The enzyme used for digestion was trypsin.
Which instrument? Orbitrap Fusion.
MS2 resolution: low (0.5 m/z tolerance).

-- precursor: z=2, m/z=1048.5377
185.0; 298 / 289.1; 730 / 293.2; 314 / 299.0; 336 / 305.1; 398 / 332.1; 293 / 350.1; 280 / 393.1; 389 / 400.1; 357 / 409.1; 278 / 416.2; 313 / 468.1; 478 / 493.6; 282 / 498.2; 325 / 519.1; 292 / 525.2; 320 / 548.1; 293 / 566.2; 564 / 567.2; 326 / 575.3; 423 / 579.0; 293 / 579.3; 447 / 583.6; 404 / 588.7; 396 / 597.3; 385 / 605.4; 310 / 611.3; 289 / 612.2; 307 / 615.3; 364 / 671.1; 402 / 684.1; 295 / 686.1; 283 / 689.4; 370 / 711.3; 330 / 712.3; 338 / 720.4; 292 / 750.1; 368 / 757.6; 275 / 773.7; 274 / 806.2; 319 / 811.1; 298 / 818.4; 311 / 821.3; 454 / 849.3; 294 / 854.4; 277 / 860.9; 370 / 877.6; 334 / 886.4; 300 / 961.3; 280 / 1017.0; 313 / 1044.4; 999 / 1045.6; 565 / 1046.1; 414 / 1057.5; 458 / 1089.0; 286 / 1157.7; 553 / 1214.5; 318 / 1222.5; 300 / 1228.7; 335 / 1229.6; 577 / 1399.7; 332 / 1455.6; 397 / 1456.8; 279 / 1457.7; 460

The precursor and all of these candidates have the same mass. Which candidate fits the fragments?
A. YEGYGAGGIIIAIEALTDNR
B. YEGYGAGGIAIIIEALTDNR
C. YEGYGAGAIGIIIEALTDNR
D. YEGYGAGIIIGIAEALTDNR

Selected: B, YEGYGAGGIAIIIEALTDNR.

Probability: 0.99
Marked peaks:
289.1 y2
293.2 b2
332.1 b3-H2O
350.1 b3
579.3 y10^2
689.4 y6
818.4 y7
1044.4 y9
1045.6 y9 iso1
1157.7 y10
1228.7 y11
1455.6 y14
1456.8 y14 iso1